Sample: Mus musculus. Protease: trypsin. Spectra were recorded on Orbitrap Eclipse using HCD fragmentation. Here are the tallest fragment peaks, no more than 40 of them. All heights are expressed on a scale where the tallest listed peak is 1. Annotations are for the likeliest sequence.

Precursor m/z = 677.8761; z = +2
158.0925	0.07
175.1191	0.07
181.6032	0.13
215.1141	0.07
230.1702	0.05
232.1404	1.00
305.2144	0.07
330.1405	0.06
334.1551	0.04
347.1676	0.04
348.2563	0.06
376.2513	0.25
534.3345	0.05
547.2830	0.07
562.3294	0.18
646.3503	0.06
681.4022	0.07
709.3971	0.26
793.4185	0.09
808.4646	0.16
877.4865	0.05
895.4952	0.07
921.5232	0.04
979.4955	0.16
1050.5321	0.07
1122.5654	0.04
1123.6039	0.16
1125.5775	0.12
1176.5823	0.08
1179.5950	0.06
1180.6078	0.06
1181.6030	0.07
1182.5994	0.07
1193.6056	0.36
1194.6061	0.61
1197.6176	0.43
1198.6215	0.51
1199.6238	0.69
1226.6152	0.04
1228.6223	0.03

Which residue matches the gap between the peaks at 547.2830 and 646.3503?
The spacing of 99.0673 matches valine (V), whose residue mass is 99.0684.

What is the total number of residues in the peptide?
9 residues.

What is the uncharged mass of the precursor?
It comes to 1353.738 Da, via (m/z − 1.00728) × 2.

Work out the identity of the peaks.
y1+ at 175.12 | y2+ at 232.14 | y3+ at 347.17 | y5+ at 547.28 | y6+ at 646.35 | y7+ at 793.42 | y8+ at 979.50 | b1+ at 376.25 | b2+ at 562.33 | b3+ at 709.40 | b4+ at 808.46 | b5+ at 895.50 | b7+ at 1123.60 | y1-NH3+ at 158.09 | y2-NH3+ at 215.11 | y3-NH3+ at 330.14 | b5-H2O+ at 877.49 | a1+ at 348.26 | a2+ at 534.33 | a3+ at 681.40 | internal WF at 334.16 | intact tag at 305.21

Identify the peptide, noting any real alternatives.
(tmtpro)-AWFVSLDGR - confident, 99%

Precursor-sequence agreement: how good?
Since the calculated m/z is 677.8756, the error works out to +0.8 ppm.

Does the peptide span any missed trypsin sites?
None present.

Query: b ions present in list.
b1, b2, b3, b4, b5 and b7.